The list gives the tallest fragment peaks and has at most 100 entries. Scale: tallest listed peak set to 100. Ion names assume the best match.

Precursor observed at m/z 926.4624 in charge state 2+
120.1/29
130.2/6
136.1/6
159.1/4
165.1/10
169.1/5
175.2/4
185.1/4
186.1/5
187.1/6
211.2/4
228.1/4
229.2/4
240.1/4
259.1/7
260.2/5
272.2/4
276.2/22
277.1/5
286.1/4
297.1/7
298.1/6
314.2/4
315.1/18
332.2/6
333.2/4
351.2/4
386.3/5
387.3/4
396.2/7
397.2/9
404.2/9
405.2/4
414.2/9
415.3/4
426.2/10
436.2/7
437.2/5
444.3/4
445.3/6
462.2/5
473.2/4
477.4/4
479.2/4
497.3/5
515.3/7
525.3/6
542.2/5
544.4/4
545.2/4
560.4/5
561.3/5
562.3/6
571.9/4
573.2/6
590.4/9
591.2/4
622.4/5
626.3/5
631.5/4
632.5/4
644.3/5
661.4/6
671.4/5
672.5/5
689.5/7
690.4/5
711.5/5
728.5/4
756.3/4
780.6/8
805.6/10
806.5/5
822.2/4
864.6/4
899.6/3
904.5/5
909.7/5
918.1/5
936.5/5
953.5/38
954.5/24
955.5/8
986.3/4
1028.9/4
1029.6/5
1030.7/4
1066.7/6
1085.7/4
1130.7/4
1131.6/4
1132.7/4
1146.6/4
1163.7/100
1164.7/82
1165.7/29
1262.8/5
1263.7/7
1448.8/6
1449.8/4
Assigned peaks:
175.2 y1 +R
622.4 y5
953.5 y8 +PSF
477.4 y8^2
1163.7 y10 +PL
1262.8 y11 +V
1448.8 y13 +GE
276.2 b2 +FQ
404.2 b3 +Q
590.4 b5 +GE
689.5 b6 +V
899.6 b8 +PL
936.5 y8-17
1146.6 y10-17
259.1 b2-17
386.3 b3-18
444.3 b4-17
573.2 b5-17
671.4 b6-18
562.3 a5
661.4 a6
159.1 Imm-W
591.2 b5 iso1
954.5 y8 iso1
1164.7 y10 iso1
1449.8 y13 iso1
Candidate: FQQGEVPLPSFWGGFR
Posterior probability: 99%
PTMs: none; Calculated monoisotopic mass: 1850.9104 Da; Share of listed intensity explained: 46%; Backbone bonds with an ion: 7 of 15; Precursor neutral mass: 1850.910 Da

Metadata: Proteins were subjected to digestion with trypsin. Spectra were acquired by HCD fragmentation; the instrument was Orbitrap Fusion. MS2 resolution: low (0.5 m/z tolerance).